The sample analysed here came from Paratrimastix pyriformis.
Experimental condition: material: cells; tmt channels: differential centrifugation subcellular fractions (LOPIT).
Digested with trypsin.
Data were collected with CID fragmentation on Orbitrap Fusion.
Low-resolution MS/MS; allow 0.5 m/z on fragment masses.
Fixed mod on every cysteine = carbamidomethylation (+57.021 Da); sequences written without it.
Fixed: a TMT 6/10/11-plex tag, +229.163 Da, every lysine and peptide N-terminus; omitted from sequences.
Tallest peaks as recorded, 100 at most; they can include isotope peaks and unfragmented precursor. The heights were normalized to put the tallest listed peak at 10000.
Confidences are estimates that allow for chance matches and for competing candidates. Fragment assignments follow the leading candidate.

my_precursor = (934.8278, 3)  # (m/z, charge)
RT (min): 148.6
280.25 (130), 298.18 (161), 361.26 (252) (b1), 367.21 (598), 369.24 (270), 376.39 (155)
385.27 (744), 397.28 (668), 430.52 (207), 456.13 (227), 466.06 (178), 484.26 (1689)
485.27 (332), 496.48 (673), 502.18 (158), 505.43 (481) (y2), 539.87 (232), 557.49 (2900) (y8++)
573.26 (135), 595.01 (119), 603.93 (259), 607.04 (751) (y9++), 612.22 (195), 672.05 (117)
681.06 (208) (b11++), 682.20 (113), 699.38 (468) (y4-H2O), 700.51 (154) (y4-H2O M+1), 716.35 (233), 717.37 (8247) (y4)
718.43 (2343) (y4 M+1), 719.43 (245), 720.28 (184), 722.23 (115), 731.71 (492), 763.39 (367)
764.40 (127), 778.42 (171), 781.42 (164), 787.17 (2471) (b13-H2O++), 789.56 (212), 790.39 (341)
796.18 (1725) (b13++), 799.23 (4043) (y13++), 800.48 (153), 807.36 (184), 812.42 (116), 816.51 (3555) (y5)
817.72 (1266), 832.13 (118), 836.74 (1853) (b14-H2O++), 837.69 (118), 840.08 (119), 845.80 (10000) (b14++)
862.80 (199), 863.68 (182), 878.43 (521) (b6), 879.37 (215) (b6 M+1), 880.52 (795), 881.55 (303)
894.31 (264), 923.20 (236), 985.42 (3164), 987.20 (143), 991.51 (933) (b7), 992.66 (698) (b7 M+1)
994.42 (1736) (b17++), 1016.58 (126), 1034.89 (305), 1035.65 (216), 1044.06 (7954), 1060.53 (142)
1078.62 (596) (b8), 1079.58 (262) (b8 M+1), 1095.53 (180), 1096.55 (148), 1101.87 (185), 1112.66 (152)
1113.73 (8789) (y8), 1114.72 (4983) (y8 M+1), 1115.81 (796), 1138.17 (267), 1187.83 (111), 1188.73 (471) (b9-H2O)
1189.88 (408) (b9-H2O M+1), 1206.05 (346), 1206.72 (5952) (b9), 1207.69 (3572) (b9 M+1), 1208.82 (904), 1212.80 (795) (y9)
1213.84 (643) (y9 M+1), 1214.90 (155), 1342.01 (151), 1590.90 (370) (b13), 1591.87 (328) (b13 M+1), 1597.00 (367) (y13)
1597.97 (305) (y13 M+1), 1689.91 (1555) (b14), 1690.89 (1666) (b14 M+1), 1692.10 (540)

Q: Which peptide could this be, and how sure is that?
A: {"MPDFSALSQPGTEVPSLVPDEK": 0.99}

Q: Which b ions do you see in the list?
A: b1, b6, b7, b8, b9, b11, b13, b14 and b17.